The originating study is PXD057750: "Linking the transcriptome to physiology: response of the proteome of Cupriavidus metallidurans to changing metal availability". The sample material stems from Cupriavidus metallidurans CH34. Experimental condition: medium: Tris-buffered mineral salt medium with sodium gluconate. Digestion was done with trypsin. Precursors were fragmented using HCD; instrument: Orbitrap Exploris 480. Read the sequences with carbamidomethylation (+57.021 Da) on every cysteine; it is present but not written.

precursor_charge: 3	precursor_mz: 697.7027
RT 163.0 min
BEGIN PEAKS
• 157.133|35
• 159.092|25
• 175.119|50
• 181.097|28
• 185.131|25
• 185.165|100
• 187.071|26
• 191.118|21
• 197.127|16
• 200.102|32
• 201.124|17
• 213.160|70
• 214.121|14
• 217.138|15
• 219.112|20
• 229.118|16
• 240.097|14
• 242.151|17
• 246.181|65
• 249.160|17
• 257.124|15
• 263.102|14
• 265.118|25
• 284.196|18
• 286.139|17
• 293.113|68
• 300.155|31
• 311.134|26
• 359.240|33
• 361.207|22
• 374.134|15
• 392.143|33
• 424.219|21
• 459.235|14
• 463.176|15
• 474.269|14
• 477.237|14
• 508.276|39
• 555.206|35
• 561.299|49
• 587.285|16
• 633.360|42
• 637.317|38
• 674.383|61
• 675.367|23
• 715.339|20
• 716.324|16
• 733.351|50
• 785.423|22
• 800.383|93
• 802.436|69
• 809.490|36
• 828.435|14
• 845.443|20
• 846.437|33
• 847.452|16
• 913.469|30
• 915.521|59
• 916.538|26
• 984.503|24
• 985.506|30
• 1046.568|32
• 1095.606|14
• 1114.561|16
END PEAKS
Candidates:
1) QQALYEIAQMLQLSDALR	confident, 99%
Modifications: none | Formula: C91H151N25O29S | Precursor error: +1.6 ppm | Explained intensity: 32% | Backbone bonds with an ion: 11 of 17 | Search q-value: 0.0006 | Protein: Ribonuclease 3 (rnc, Q1LKN1) | Precursor neutral mass: 2090.086 Da
Peak assignments:
* 175.12 = y1
* 359.24 = y3
* 474.27 = y4
* 561.30 = y5
* 674.38 = y6
* 802.44 = y7
* 915.52 = y8
* 1046.57 = y9
* 257.12 = b2
* 733.35 = b6
* 846.44 = b7
* 240.10 = b2-NH3
* 311.13 = b3-NH3
* 424.22 = b4-NH3
* 587.29 = b5-NH3
* 715.34 = b6-H2O
* 716.32 = b6-NH3
* 300.16 = int. DAL
* 477.24 = int. ALYE